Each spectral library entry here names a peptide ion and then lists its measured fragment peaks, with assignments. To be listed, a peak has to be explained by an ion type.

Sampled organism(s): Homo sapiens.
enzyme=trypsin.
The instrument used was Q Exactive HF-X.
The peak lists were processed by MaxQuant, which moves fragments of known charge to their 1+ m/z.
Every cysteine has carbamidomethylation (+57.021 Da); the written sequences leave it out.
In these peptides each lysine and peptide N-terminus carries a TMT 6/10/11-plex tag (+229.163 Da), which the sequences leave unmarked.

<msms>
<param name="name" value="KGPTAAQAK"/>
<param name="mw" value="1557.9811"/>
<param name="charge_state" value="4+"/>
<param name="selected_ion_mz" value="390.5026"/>
<mzs>101.071 230.171 294.219 376.277 412.774 421.779 447.314 457.297 558.347 644.452 984.626</mzs>
<intensities>9.9 100.0 3.8 46.4 10.9 26.4 38.4 21.4 24.0 22.2 17.9</intensities>
<annotation>"immonium Q" "cleaved tag" "b1²⁺" "y1" "b4-H2O²⁺" "b4²⁺" "y2" "b5²⁺" "y3-NH3" "b2" "b6"</annotation>
</msms>
Est. probability: 99%